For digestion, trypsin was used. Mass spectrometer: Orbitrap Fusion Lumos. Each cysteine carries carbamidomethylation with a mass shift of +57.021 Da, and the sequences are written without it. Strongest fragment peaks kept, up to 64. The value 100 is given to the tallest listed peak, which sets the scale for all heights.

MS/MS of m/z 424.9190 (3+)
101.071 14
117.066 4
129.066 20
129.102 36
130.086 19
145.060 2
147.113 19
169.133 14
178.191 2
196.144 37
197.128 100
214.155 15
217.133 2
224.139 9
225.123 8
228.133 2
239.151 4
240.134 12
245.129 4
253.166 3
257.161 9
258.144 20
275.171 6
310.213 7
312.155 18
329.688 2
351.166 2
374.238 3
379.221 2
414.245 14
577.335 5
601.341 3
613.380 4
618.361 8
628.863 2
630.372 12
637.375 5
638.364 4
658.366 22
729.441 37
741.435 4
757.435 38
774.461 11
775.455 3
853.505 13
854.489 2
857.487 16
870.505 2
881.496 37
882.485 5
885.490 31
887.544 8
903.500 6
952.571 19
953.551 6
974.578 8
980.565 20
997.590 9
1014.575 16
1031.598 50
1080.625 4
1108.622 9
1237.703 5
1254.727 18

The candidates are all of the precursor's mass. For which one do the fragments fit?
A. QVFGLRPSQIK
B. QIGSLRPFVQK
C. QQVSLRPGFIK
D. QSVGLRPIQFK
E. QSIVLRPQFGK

Choice B (QIGSLRPFVQK). Matched b and y ions per candidate: 3 for A, 8 for B, 1 for C, 1 for D and 2 for E.

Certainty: confident
Interpreted peaks:
- a1, 101.071
- int GS-CO, 117.066
- y1-H2O, 129.102
- y1-NH3, 130.086
- int GS, 145.060
- y1, 147.113
- a2, 214.155
- int PF-CO, 217.133
- b2-H2O, 224.139
- b2-NH3, 225.123
- int VQ, 228.133
- int PF, 245.129
- y2-H2O, 257.161
- y2-NH3, 258.144
- y2, 275.171
- y3, 374.238
- y6-NH3(2+), 379.221
- int GSLR, 414.245
- y5, 618.361
- b6-H2O, 637.375
- b6-NH3, 638.364
- y6-NH3, 757.435
- y6, 774.461
- b8-H2O, 881.496
- b8-NH3, 882.485
- y7, 887.544
- y8, 974.578
- b9-H2O, 980.565
- y9-NH3, 1014.575
- y9, 1031.598
- b10-H2O, 1108.622